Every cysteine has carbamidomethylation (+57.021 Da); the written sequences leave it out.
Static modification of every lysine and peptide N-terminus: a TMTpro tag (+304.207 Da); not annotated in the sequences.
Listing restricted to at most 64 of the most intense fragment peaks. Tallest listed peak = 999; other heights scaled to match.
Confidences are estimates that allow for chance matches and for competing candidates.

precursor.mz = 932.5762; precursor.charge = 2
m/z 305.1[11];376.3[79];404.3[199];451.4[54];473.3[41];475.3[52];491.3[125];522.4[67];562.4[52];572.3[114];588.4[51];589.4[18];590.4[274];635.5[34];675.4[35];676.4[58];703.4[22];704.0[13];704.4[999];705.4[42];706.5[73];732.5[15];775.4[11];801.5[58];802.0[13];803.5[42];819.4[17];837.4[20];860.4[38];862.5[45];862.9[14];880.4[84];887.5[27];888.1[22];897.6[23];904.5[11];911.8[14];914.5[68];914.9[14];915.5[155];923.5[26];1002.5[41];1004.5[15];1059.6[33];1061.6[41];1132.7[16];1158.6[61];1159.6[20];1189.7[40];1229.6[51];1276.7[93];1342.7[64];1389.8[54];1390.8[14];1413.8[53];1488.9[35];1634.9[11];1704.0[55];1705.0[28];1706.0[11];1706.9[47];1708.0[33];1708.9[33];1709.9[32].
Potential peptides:
1. AVISGAGAAGVAIAK (secure)
Modifications: only the fixed ones; Formula: C71[13C]14H148N18[15N]4O23; Mass error: -3.2 ppm; Share of listed intensity explained: 61%; Bonds covered: 13 of 14; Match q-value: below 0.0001; Neutral mass: 1863.138 Da; Order not shown by the fragments: none
Fragment ions:
451.4: y1
522.4: y2
635.5: y3
706.5: y4
862.5: y6
1061.6: y9
1189.7: y11
1276.7: y12
1389.8: y13
1488.9: y14
376.3: b1
475.3: b2
588.4: b3
675.4: b4
732.5: b5
803.5: b6
860.4: b7
1002.5: b9
1059.6: b10
1158.6: b11
1229.6: b12
1342.7: b13
1413.8: b14
915.5: y7-18
914.5: b8-17
704.4: a5
923.5: precursor-18^2
589.4: b3 iso1
1159.6: b11 iso1
1390.8: y13 iso1

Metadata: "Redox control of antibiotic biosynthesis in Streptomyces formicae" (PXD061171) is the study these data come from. Material from Streptomyces formicae was analysed. Recorded for this sample: material: whole-cell biomass; medium: SFM agar; time: 5 days growth. Proteins were digested with trypsin. Run on Orbitrap Eclipse, fragmented with CID. Fragments were measured at unit resolution, so match them within 0.5 m/z.